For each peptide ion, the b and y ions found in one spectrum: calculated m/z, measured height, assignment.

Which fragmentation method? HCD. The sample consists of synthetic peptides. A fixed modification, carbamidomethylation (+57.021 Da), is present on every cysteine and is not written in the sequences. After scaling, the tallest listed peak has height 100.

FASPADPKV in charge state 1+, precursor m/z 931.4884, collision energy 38
219.11 = 21.0 b2
246.18 = 57.0 y2
306.14 = 12.0 b3
343.23 = 100.0 y3
458.26 = 3.0 y4
474.23 = 2.0 b5
589.26 = 2.0 b6
626.35 = 10.0 y6
713.38 = 3.0 y7

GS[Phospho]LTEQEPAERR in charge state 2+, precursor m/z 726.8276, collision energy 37
175.12 = 100.0 y1
331.22 = 56.0 y2
379.20 = 7.0 y6²⁺
443.23 = 52.0 y7²⁺
460.26 = 4.0 y3
507.75 = 19.0 y8²⁺
531.30 = 4.0 y4
558.28 = 24.0 y9²⁺
614.82 = 23.0 y10²⁺
628.35 = 92.0 y5
757.40 = 14.0 y6
885.45 = 12.0 y7
1014.50 = 9.0 y8
1115.54 = 8.0 y9

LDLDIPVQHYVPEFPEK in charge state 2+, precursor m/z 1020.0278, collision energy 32
147.11 = 14.0 y1
229.12 = 49.0 b2
276.16 = 8.0 y2
342.20 = 20.0 b3
373.21 = 100.0 y3
457.23 = 97.0 b4
520.28 = 36.0 y4
570.31 = 12.0 b5
573.28 = 3.0 y9²⁺
637.31 = 3.0 y10²⁺
649.32 = 3.0 y5
667.37 = 2.0 b6
735.37 = 47.0 y12²⁺
746.37 = 89.0 y6
766.43 = 1.0 b7
791.92 = 16.0 y13²⁺
845.44 = 17.0 y7
849.43 = 2.0 y14²⁺
894.49 = 2.0 b8
905.97 = 2.0 y15²⁺
963.49 = 1.0 y16²⁺
1008.50 = 15.0 y8
1031.55 = 7.0 b9
1145.56 = 16.0 y9
1194.62 = 12.0 b10
1273.62 = 5.0 y10
1293.68 = 19.0 b11
1372.69 = 3.0 y11
1469.74 = 41.0 y12
1519.78 = 3.0 b13
1666.85 = 6.0 b14
1697.85 = 1.0 y14

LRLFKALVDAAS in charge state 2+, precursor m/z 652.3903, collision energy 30
106.05 = 5.0 y1
177.09 = 20.0 y2
248.12 = 5.0 y3
270.19 = 14.0 b2
363.15 = 8.0 y4
365.24 = 7.0 b6²⁺
383.28 = 6.0 b3
421.78 = 22.0 b7²⁺
462.22 = 7.0 y5
471.32 = 39.0 b8²⁺
528.83 = 100.0 b9²⁺
530.34 = 35.0 b4
564.35 = 94.0 b10²⁺
575.30 = 2.0 y6
599.87 = 67.0 b11²⁺
646.34 = 2.0 y7
658.44 = 31.0 b5
729.48 = 33.0 b6
774.44 = 3.0 y8
842.56 = 33.0 b7
941.63 = 35.0 b8
1034.59 = 2.0 y10
1056.66 = 20.0 b9
1127.69 = 8.0 b10
1198.73 = 1.0 b11

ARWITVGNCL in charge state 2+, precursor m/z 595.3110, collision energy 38
132.10 = 33.0 y1
228.15 = 42.0 b2
292.13 = 76.0 y2
414.22 = 30.0 b3
527.31 = 27.0 b4
628.36 = 58.0 b5
727.42 = 46.0 b6
784.45 = 48.0 b7
898.49 = 100.0 b8

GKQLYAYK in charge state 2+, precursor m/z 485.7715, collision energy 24
147.11 = 38.0 y1
186.12 = 67.0 b2
310.18 = 16.0 y2
314.18 = 15.0 b3
381.21 = 15.0 y3
393.21 = 2.0 y6²⁺
427.27 = 9.0 b4
457.26 = 8.0 y7²⁺
544.28 = 26.0 y4
590.33 = 5.0 b5
657.36 = 44.0 y5
661.37 = 9.0 b6
785.42 = 100.0 y6
824.43 = 11.0 b7

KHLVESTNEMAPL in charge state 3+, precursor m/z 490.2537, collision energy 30
132.10 = 20.0 y1
229.15 = 100.0 y2
266.16 = 1.0 b2
300.19 = 4.0 y3
379.25 = 2.0 b3
398.22 = 3.0 b7²⁺
455.24 = 6.0 b8²⁺
478.31 = 4.0 b4
519.76 = 40.0 b9²⁺
585.28 = 9.0 b10²⁺
607.36 = 3.0 b5
620.80 = 12.0 b11²⁺
694.39 = 1.0 b6
795.44 = 2.0 b7
909.48 = 3.0 b8
1038.52 = 16.0 b9
1169.56 = 2.0 b10

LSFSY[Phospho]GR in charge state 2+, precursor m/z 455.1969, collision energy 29
175.12 = 3.0 y1
201.12 = 19.0 b2
232.14 = 3.0 y2
281.60 = 1.0 y4²⁺
355.14 = 20.0 y5²⁺
398.65 = 1.0 y6²⁺
475.17 = 15.0 y3
562.20 = 70.0 y4
709.27 = 100.0 y5
796.30 = 92.0 y6

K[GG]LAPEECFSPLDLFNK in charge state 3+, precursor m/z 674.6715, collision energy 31
147.11 = 9.0 y1
261.16 = 16.0 y2
327.18 = 4.0 b5²⁺
356.23 = 13.0 b2
391.71 = 9.0 b6²⁺
408.22 = 13.0 y3
423.74 = 45.0 y7²⁺
427.27 = 34.0 b3
467.26 = 15.0 y8²⁺
471.72 = 7.0 b7²⁺
521.31 = 14.0 y4
545.26 = 6.0 b8²⁺
588.77 = 9.0 b9²⁺
636.34 = 20.0 y5
653.36 = 20.0 b5
749.42 = 16.0 y6
782.40 = 34.0 b6
798.37 = 6.0 y13²⁺
833.89 = 3.0 y14²⁺
846.47 = 100.0 y7
933.50 = 58.0 y8
942.43 = 30.0 b7
1080.57 = 23.0 y9
1089.50 = 10.0 b8
1176.54 = 7.0 b9

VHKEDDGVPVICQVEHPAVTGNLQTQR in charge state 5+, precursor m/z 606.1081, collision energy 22
175.12 = 7.0 y1
202.62 = 5.0 y3²⁺
237.13 = 5.0 b2
266.65 = 10.0 y4²⁺
303.18 = 13.0 y2
323.19 = 21.0 y5²⁺
362.67 = 3.0 b6²⁺
380.21 = 5.0 y6²⁺
391.18 = 3.0 b7²⁺
397.21 = 2.0 b11³⁺
404.23 = 100.0 y3
408.72 = 2.0 y7²⁺
440.71 = 73.0 b8²⁺
450.56 = 3.0 b12³⁺
459.24 = 4.0 y8²⁺
489.24 = 11.0 b9²⁺
493.24 = 1.0 b13³⁺
494.27 = 1.0 b4
526.26 = 2.0 b14³⁺
532.28 = 100.0 y4
538.77 = 39.0 b10²⁺
592.82 = 3.0 y11²⁺
595.31 = 29.0 b11²⁺
609.30 = 3.0 b5
613.30 = 4.0 y16³⁺
614.96 = 2.0 b16³⁺
645.37 = 15.0 y5
651.00 = 4.0 y17³⁺
670.99 = 13.0 b18³⁺
675.33 = 7.0 b12²⁺
684.02 = 1.0 y18³⁺
704.02 = 25.0 b19³⁺
716.37 = 56.0 y19³⁺
724.33 = 4.0 b6
725.87 = 3.0 y13²⁺
737.70 = 17.0 b20³⁺
739.36 = 9.0 b13²⁺
756.71 = 9.0 b21³⁺
759.41 = 5.0 y6
775.41 = 3.0 y14²⁺
781.35 = 4.0 b7
788.89 = 5.0 b14²⁺
794.72 = 33.0 b22³⁺
816.43 = 5.0 y7
832.42 = 7.0 b23³⁺
839.44 = 3.0 y15²⁺
853.41 = 5.0 b15²⁺
880.42 = 61.0 b8
917.48 = 2.0 y8
919.45 = 6.0 y16²⁺
921.94 = 3.0 b16²⁺
975.99 = 3.0 y17²⁺
976.49 = 3.0 y26³⁺
1005.99 = 4.0 b18²⁺
1055.52 = 12.0 b19²⁺
1076.54 = 3.0 b10
1134.56 = 9.0 b21²⁺
1189.62 = 1.0 b11
1191.58 = 6.0 b22²⁺

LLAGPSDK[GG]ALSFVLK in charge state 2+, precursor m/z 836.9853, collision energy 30
147.11 = 13.0 y1
227.18 = 31.0 b2
260.20 = 26.0 y2
298.21 = 6.0 b3
355.23 = 5.0 b4
359.27 = 8.0 y3
506.33 = 7.0 y4
593.37 = 23.0 y5
611.35 = 2.0 y10²⁺
654.35 = 2.0 b7
657.86 = 2.0 b12²⁺
659.87 = 86.0 y11²⁺
688.38 = 93.0 y12²⁺
706.45 = 10.0 y6
723.90 = 100.0 y13²⁺
777.49 = 19.0 y7
780.44 = 27.0 y14²⁺
896.48 = 3.0 b8
967.52 = 4.0 b9
1019.62 = 14.0 y8
1080.60 = 5.0 b10
1134.65 = 12.0 y9
1167.64 = 2.0 b11
1221.68 = 11.0 y10
1314.71 = 4.0 b12
1318.74 = 23.0 y11
1375.76 = 20.0 y12
1413.77 = 5.0 b13
1446.80 = 22.0 y13
1526.86 = 2.0 b14